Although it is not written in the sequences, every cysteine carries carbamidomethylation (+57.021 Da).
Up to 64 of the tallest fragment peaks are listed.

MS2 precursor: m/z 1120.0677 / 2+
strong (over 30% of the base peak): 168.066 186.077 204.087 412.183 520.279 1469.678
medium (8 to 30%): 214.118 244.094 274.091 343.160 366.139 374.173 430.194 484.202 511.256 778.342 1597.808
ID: VNESVIKPEQEFFTAPFEK - 90%
Modified residues: none; Monoisotopic mass: 2238.1208 Da; Intensity explained: 68%; Cleavages seen: 6 of 18; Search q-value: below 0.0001; Source protein: Anoctamin-6 (Ano6, Q6P9J9); Residues: 171-189; Species: Mus musculus; Precursor neutral mass: 2238.121 Da
Annotated peaks:
214.118: b_2
244.094: internal NE
343.160: b_3
374.173: internal PFE
412.183: b_4-H2O
430.194: b_4
484.202: internal PEQE
511.256: b_5-H2O
520.279: y_4
778.342: internal PEQEFF
1469.678: y_12
1597.808: y_13

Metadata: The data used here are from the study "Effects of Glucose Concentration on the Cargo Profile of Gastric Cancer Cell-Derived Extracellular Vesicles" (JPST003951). Sample from Mus musculus. The peptides come from proteins digested with trypsin. Instrument of acquisition: Q Exactive.